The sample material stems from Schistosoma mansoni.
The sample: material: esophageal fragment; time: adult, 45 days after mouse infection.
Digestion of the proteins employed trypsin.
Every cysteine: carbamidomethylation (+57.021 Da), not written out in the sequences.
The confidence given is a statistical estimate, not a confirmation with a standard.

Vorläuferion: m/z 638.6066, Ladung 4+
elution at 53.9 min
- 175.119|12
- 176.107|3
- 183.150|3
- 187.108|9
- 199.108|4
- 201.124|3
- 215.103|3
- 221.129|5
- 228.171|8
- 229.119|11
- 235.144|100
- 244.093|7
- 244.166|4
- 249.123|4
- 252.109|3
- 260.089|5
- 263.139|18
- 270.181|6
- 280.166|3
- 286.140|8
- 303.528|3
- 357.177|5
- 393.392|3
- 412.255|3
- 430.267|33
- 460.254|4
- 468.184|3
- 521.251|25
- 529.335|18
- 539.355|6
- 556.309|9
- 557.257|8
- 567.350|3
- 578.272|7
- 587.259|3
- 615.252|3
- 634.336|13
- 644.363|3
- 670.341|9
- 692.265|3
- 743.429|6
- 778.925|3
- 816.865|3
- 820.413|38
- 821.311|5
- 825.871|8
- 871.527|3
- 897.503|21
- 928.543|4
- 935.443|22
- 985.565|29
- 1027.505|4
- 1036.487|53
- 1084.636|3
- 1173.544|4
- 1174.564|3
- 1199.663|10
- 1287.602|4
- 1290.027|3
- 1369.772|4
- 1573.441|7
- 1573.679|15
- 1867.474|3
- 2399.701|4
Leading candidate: VKLPTVSGDVDAGLDVGGKVDVPSVK
Est. probability: 99%
Alternative assignments: none found
Intensity explained: 31%
Bonds covered: 14 of 25
Precursor neutral mass: 2550.397 Da
Matched peaks: y4 430.27, y10 985.57, b9 897.50, y5 529.34, y12 1199.66, b11++ 556.31, b2 228.17, PTVSGD internal 557.26, VDA internal 286.14, DAG internal 244.09, y7 743.43, b5 539.36, b5++ 270.18, DAGL internal 357.18, SGD internal 260.09, y14 1369.77, y9 928.54, y11 1084.64, y4-H2O 412.26, y6 644.36, y8 871.53
Probably co-isolated: YVFTDGGHTDWISCVR/3 at m/z 638.29, with y1 175.12, b2 263.14, y4 521.25, y5 634.34, y6 820.41, y7 935.44, y8 1036.49, y9 1173.54